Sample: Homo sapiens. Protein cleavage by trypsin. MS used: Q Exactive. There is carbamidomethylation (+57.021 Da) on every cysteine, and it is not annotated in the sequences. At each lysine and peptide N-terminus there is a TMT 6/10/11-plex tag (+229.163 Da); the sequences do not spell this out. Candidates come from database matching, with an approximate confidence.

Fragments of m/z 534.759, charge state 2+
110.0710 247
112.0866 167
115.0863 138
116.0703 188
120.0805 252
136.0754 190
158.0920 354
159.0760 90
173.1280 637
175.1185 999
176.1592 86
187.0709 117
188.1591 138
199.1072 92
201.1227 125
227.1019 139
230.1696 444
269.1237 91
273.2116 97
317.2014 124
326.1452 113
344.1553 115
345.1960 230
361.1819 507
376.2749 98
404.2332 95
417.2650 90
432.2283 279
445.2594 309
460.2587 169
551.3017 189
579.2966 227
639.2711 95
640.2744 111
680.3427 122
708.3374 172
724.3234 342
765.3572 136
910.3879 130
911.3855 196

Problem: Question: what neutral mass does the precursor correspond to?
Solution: The calculation (m/z − 1.00728) × 2 returns 1067.503 Da.

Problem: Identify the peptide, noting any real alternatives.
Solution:
#1 DSFEGER [99%]

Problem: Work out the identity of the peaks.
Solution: imm R-NH3 = 112.0866 | imm F = 120.0805 | y1-NH3+ = 158.0920 | internal-EG-CO = 159.0760 | y1+ = 175.1185 | internal-EG = 187.0709 | whole tag = 230.1696 | a1+ = 317.2014 | y3-NH3+ = 344.1553 | b1+ = 345.1960 | y3+ = 361.1819 | a2+ = 404.2332 | b2+ = 432.2283 | a3+ = 551.3017 | b3+ = 579.2966 | a4+ = 680.3427 | b4+ = 708.3374 | y6+ = 724.3234 | b5+ = 765.3572

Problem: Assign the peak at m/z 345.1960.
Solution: Identity of m/z 345.1960: b1+ - the first residue (D), charge 1+.